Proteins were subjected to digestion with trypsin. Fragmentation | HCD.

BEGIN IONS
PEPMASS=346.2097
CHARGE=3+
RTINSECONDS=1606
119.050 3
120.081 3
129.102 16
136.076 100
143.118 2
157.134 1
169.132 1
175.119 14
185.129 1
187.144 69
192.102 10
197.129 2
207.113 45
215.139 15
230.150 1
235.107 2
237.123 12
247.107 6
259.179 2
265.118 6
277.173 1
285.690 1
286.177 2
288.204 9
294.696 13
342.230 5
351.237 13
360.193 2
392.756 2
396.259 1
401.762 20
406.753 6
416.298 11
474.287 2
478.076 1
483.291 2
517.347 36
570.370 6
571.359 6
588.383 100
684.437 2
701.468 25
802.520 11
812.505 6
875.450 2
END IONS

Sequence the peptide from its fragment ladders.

The precursor, m/z 346.2097 with charge state 3+, has neutral mass 1035.607 Da.

Stepping through the y ions from the C-terminus, beginning from water plus a proton (19.018):
y1 175.119: +156.101 = R
y2 288.204: +113.085 = L/I
y3 416.298: +128.094 = K
y4 517.347: +101.049 = T
y5 588.383: +71.036 = A
y6 701.468: +113.085 = L/I
y7 802.520: +101.052 = T
Spacing between the final y ion and MH+: 234.09 = maybe A + Y, or F + S, or H + P; order not shown

Reading, N- to C-terminus: <gap 234.09>TLATKLR (unresolved stretches are given as masses). L stands for leucine or isoleucine, which have the same mass.

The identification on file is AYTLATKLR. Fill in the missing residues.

The gap of 234.09 is AY, calculated 234.100.
The whole peptide comes to 1035.608 Da, against 1035.607 measured.

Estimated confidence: 99%
Assigned peaks:
y1 +R: 175.119
y2 +L: 288.204
y3 +K: 416.298
y4 +T: 517.347
y4++: 259.179
y5 +A: 588.383
y5++: 294.696
y6 +L: 701.468
y6++: 351.237
y7 +T: 802.520
y7++: 401.762
y8++ +Y: 483.291
b2 +AY: 235.107
y5-H2O: 570.370
y5-NH3: 571.359
y5-H2O++: 285.690
y6-NH3: 684.437
y6-H2O++: 342.230
y7-H2O++: 392.756
y8-H2O++: 474.287
a2: 207.113
internal LA-CO: 157.134
internal LA: 185.129
internal TL-CO: 187.144
internal TL-H2O: 197.129
internal TL: 215.139
internal TK: 230.150
internal YT-CO: 237.123
internal YT-H2O: 247.107
internal YT: 265.118
internal TLA: 286.177
imm. Y: 136.076